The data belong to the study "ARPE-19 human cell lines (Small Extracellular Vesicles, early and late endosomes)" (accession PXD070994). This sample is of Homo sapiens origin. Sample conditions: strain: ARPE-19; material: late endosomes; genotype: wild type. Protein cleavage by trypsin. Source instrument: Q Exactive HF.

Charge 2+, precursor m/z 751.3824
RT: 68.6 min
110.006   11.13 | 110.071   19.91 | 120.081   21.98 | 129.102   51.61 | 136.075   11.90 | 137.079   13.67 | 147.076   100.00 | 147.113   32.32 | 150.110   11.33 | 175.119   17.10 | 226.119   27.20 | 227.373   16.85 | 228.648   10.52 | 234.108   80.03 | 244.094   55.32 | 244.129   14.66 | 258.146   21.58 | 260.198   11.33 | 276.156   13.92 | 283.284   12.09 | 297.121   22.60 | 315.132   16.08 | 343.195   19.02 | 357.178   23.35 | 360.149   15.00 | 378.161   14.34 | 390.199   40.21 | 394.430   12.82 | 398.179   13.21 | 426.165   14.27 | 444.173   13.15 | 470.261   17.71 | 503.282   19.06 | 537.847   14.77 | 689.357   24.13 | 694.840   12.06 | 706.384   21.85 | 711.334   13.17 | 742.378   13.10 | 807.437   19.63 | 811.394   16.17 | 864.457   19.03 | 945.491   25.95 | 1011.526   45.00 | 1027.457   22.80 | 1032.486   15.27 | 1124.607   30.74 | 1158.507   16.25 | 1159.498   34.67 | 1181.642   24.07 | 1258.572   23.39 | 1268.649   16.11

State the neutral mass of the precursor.
1500.750 Da, from (m/z − 1.00728) × 2.

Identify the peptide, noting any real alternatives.
1. GGELLVHTGFLGSSQ - 0.99

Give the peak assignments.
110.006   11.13 [n/a] | 110.071   19.91 [imm. H] | 120.081   21.98 [imm. F] | 129.102   51.61 [n/a] | 136.075   11.90 [n/a] | 137.079   13.67 [n/a] | 147.076   100.00 [y1] | 147.113   32.32 [n/a] | 150.110   11.33 [n/a] | 175.119   17.10 [n/a] | 226.119   27.20 [n/a] | 227.373   16.85 [n/a] | 228.648   10.52 [n/a] | 234.108   80.03 [y2] | 244.094   55.32 [b3] | 244.129   14.66 [n/a] | 258.146   21.58 [LGS internal] | 260.198   11.33 [n/a] | 276.156   13.92 [n/a] | 283.284   12.09 [n/a] | 297.121   22.60 [n/a] | 315.132   16.08 [n/a] | 343.195   19.02 [n/a] | 357.178   23.35 [b4] | 360.149   15.00 [y4-H2O] | 378.161   14.34 [y4] | 390.199   40.21 [n/a] | 394.430   12.82 [n/a] | 398.179   13.21 [n/a] | 426.165   14.27 [n/a] | 444.173   13.15 [n/a] | 470.261   17.71 [b5] | 503.282   19.06 [n/a] | 537.847   14.77 [n/a] | 689.357   24.13 [n/a] | 694.840   12.06 [n/a] | 706.384   21.85 [b7] | 711.334   13.17 [n/a] | 742.378   13.10 [parent-H2O^2] | 807.437   19.63 [b8] | 811.394   16.17 [n/a] | 864.457   19.03 [b9] | 945.491   25.95 [n/a] | 1011.526   45.00 [b10] | 1027.457   22.80 [n/a] | 1032.486   15.27 [n/a] | 1124.607   30.74 [b11] | 1158.507   16.25 [n/a] | 1159.498   34.67 [n/a] | 1181.642   24.07 [b12] | 1258.572   23.39 [n/a] | 1268.649   16.11 [b13]

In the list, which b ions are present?
b3, b4, b5, b7, b8, b9, b10, b11, b12 and b13.